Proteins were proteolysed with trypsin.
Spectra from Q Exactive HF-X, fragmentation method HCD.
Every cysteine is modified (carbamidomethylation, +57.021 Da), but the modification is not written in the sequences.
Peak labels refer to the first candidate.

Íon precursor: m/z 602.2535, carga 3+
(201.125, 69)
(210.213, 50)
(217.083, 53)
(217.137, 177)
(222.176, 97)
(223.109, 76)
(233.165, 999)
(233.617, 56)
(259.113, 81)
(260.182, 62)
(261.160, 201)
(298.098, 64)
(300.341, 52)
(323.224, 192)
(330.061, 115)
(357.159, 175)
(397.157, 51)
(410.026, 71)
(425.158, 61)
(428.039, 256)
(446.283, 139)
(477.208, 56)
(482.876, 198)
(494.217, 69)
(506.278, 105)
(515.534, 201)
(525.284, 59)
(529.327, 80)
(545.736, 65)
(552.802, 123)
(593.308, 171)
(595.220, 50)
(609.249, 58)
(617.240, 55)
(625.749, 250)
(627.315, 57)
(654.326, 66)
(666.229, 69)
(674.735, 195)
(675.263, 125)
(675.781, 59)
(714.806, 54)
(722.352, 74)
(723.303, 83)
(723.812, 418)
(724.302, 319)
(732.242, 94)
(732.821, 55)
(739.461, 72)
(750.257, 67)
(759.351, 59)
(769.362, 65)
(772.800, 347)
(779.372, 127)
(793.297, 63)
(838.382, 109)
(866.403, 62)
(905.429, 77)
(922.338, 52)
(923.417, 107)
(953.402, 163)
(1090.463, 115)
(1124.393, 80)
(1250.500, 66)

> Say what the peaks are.
222.18: y2 +AK(+4.03) | 323.22: y3 +T | 525.28: y5 +SD | 654.33: y6 +E | 674.74: y11²⁺ | 772.80: y13²⁺ +PV | 515.53: y13³⁺ | 261.16: b2 +LF | 838.38: y8-H3PO4 | 953.40: y9-H3PO4 | 477.21: y9-H3PO4²⁺ | 1090.46: y10-H3PO4 | 545.74: y10-H3PO4²⁺ | 1250.50: y11-H3PO4 | 625.75: y11-H3PO4²⁺ | 666.23: y11-NH3²⁺ | 723.81: y13-H3PO4²⁺ | 233.17: a2 | 217.08: int ES | 298.10: int CH | 357.16: int PVC | 494.22: int PVCH | 609.25: int PVCHD

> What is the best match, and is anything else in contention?
LFPVCHDS(+79.97)DESDTAK(+4.03) (0.99)